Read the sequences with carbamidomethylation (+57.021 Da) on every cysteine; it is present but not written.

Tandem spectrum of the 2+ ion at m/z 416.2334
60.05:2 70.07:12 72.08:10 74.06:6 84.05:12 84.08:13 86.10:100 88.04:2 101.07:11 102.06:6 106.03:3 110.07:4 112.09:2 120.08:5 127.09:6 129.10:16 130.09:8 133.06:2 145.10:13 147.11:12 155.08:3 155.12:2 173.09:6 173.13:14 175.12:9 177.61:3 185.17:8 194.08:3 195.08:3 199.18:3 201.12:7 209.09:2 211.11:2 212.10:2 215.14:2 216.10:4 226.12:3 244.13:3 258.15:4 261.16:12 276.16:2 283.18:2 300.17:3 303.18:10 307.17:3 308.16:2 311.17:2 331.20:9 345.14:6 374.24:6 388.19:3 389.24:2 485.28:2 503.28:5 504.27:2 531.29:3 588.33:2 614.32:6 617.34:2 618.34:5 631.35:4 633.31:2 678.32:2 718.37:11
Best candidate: LSQEINK
Reliability: 99%
Molecular formula: C35H62N10O13
Error: +3.0 ppm
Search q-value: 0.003
Source protein: Lymphocyte cytosolic protein 2 (LCP2, Q13094)
Location: 68-74
Residues the ladder does not order: none
Peak annotations: 86.10 L/I immonium, 129.10 y1-H2O+, 173.13 a2+, 84.08 K-NH3 immonium, 84.05 E-H2O immonium, 261.16 y2+, 147.11 y1+, 101.07 Q immonium, 718.37 y6+, 130.09 y1-NH3+, 201.12 b2+, 102.06 E immonium, 345.14 int SQE, 614.32 y5-NH3+, 374.24 y3+, 503.28 y4+, 216.10 int SQ, 631.35 y5+, 244.13 y2-NH3+, 307.17 y5-H2O++, 311.17 b3-H2O+, 60.05 S immonium, 485.28 y4-H2O+

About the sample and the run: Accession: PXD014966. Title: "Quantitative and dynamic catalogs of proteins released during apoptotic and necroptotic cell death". organism=Homo sapiens. Conditions of this sample: time: 7 h; method: label-free. The enzyme used for digestion was trypsin. Ion dissociation was performed by HCD.